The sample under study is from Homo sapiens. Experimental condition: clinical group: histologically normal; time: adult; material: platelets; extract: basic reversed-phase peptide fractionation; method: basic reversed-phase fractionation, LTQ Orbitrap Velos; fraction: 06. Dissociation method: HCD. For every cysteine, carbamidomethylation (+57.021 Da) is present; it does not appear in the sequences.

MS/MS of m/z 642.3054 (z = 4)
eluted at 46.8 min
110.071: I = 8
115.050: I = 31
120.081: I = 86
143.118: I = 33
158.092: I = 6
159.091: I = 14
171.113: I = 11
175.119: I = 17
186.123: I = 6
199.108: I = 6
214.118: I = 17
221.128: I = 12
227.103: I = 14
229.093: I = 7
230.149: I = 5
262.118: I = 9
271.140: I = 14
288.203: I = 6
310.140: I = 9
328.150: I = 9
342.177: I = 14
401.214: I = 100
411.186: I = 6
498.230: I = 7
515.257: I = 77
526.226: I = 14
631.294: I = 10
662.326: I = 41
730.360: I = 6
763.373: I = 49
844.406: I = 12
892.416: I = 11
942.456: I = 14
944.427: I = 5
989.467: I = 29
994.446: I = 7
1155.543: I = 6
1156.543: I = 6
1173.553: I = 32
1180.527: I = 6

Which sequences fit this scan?
[Carbamyl]-AVGALHHDPEHWPSPETFNPER [firm]

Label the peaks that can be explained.
y3 401.21
imm F 120.08
y4 515.26
y6 763.37
y5 662.33
y10 1173.55
b1 115.05
y8 989.47
b2 214.12
y1 175.12
int(PE) 227.10
imm W 159.09
b3 271.14
b4 342.18
b8 844.41
y7 892.42
int(PET-H2O) 310.14
int(PET) 328.15
int(FN) 262.12
imm H 110.07
y4-NH3 498.23
int(PSPE) 411.19
int(PE-CO) 199.11
a2 186.12
y1-NH3 158.09
y10-H2O iso1 1156.54
y10-H2O 1155.54